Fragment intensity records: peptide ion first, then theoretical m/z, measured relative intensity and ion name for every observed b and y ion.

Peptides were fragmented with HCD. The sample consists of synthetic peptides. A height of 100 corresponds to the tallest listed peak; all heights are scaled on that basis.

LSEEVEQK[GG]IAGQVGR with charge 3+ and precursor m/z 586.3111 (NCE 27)
175.119 3 y1
201.123 17 b2
232.140 12 y2
330.166 2 b3
331.209 10 y3
350.709 2 y7++
459.209 8 b4
459.267 5 y4
471.778 7 y8++
516.289 62 y5
529.262 5 b8++
535.807 7 y9++
558.277 7 b5
585.804 4 b9++
587.326 100 y6
600.328 8 y10++
649.862 13 y11++
687.320 4 b6
700.410 36 y7
714.384 10 y12++
778.905 24 y13++
815.378 6 b7
822.421 38 y14++
942.548 11 y8
1057.516 12 b8
1070.607 5 y9
1170.600 1 b9
1199.649 6 y10

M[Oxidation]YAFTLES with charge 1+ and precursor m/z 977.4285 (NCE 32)
235.092 2 y2
311.106 68 b2
348.177 3 y3
382.143 100 b3
529.212 8 b4
630.259 7 b5
743.343 3 b6

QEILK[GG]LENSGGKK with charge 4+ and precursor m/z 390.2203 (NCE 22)
147.113 8 y1
195.129 2 y4++
238.645 7 y5++
258.108 8 b2
278.156 5 y8+++
295.666 10 y6++
332.229 4 y3
358.868 40 y9+++
360.188 29 y7++
363.711 4 b5++
371.193 10 b3
389.251 17 y4
396.563 12 y10+++
416.730 100 y8++
434.258 8 y11+++
477.272 5 y12+++
484.277 8 b4
537.799 19 y9++
590.326 26 y6
594.341 11 y10++
650.883 3 y11++
719.368 13 y7
832.452 3 y8

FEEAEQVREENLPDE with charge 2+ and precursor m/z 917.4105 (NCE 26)
263.087 5 y2
277.118 8 b2
360.140 100 y3
406.161 4 b3
473.224 6 y4
477.198 3 b4
606.241 1 b5
624.281 1 b10++
681.302 5 b11++
734.299 1 b6
737.844 4 b12++
833.368 1 b7
989.469 1 b8
1001.453 5 y8
1100.522 2 y9
1118.511 1 b9
1228.580 2 y10
1247.554 3 b10
1357.623 2 y11
1361.597 6 b11
1428.660 2 y12
1474.681 32 b12
1557.703 1 y13

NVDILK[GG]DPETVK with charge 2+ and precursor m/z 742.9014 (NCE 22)
147.113 16 y1
214.119 53 b2
246.181 8 y2
329.146 65 b3
347.229 11 y3
442.230 63 b4
465.748 2 y7++
476.271 2 y4
522.290 13 y8++
555.314 37 b5
573.324 97 y5
578.832 15 y9++
620.314 2 b10++
636.346 100 y10++
685.880 56 y11++
688.351 84 y6
797.452 36 b6
912.479 51 b7
930.489 83 y7
1043.573 77 y8
1138.574 6 b9
1156.657 24 y9
1239.622 5 b10
1271.684 61 y10
1338.690 12 b11

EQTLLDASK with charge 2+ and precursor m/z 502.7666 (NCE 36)
147.113 23 y1
234.145 49 y2
258.108 11 b2
305.182 62 y3
359.156 3 b3
420.209 82 y4
533.293 100 y5
646.377 33 y6
747.425 47 y7

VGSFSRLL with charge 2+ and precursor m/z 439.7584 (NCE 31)
132.102 2 y1
157.097 16 b2
244.129 4 b3
245.186 2 y2
318.197 2 y5++
401.287 4 y3
478.230 2 b5
488.319 29 y4
634.331 1 b6
635.388 17 y5
722.420 43 y6
779.441 100 y7